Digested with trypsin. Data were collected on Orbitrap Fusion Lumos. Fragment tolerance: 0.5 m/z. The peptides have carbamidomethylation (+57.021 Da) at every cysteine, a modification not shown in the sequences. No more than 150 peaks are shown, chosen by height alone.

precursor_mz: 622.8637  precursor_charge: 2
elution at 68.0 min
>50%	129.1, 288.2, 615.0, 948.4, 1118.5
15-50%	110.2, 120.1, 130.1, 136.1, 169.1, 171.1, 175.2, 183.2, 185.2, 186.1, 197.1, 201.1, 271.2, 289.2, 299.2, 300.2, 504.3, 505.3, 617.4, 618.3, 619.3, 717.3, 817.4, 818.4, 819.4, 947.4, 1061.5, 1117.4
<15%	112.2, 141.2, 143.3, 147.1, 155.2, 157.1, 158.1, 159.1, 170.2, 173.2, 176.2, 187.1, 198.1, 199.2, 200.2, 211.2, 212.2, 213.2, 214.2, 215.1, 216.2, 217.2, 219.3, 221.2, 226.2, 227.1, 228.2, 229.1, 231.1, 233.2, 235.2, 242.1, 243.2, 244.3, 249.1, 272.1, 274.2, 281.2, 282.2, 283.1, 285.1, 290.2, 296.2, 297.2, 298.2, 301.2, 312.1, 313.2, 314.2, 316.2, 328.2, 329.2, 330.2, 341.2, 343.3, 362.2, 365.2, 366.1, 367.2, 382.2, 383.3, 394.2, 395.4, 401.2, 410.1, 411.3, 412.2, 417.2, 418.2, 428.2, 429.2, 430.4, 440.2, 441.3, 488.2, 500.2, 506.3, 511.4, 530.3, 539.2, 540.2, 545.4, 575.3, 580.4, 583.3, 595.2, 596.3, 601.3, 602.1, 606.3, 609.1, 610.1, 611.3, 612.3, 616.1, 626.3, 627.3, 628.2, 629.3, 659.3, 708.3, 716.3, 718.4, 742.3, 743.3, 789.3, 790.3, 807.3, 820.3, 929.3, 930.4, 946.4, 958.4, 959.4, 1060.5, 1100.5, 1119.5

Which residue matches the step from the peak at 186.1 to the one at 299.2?
It works out to 113.1, which fits leucine or isoleucine (L/I) (residue mass 113.1).

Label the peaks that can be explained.
175.2	y1
288.2	y2
417.2	y3
504.3	y4
617.4	y5
716.3	y6
817.4	y7
530.3	y9(2+)
186.1	b2
299.2	b3
428.2	b4
157.1	y1-H2O
169.1	b2-NH3
281.2	b3-H2O
271.2	a3 or y2-NH3

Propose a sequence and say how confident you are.
1) KGIETVLSELR | 0.99

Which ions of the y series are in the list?
y1, y2, y3, y4, y5, y6, y7 and y9.

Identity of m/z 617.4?
m/z 617.4 is due to y5, that is, the last 5 residues (LSELR), charge 1+.